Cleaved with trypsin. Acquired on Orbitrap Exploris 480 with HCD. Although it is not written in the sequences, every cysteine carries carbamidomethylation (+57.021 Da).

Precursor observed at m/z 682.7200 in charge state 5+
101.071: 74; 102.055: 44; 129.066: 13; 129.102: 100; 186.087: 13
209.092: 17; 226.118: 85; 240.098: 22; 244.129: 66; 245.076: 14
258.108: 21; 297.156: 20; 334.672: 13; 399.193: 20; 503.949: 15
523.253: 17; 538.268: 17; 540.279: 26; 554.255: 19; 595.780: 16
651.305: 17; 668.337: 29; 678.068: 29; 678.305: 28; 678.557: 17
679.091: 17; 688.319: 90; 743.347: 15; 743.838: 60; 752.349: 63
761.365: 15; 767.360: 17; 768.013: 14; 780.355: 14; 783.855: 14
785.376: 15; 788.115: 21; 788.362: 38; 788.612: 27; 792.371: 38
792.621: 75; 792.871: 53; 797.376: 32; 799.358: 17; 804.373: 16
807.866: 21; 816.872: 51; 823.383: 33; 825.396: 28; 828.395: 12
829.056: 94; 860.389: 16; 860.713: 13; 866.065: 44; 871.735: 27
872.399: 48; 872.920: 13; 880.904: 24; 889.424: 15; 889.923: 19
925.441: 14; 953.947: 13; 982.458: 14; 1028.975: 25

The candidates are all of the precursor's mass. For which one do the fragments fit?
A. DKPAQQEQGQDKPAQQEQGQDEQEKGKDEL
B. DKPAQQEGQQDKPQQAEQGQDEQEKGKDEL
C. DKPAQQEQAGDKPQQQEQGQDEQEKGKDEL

The peptide is DKPAQQEQGQDKPAQQEQGQDEQEKGKDEL (A). How many b and y ions does each candidate match? 22 for A, 17 for B and 19 for C.

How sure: 99%
Peaks accounted for: 101.071 = immonium Q | 102.055 = immonium E | 186.087 = int QG | 226.118 = b2-H2O | 240.098 = int QE-H2O | 244.129 = b2 | 245.076 = int DE | 258.108 = int QE | 297.156 = int PAQ | 334.672 = b6^2 | 399.193 = b7^2 | 523.253 = b5-NH3 | 538.268 = y9^2 | 540.279 = b5 | 554.255 = int PAQQE | 595.780 = y10^2 | 651.305 = b6-NH3 | 668.337 = b6 | 688.319 = y12^2 | 743.347 = y13-H2O^2 | 743.838 = y13-NH3^2 | 752.349 = y13^2 | 761.365 = b14^2 | 767.360 = y20^3 | 780.355 = b7-NH3 | 797.376 = b7 | 807.866 = y14-H2O^2 | 816.872 = y14^2 | 825.396 = b15^2 | 829.056 = y22^3 | 871.735 = y23^3 | 880.904 = y15^2 | 889.424 = b16^2 | 889.923 = b16^2 iso1 | 925.441 = b8 | 953.947 = b17^2 | 982.458 = b9 | 1028.975 = y18^2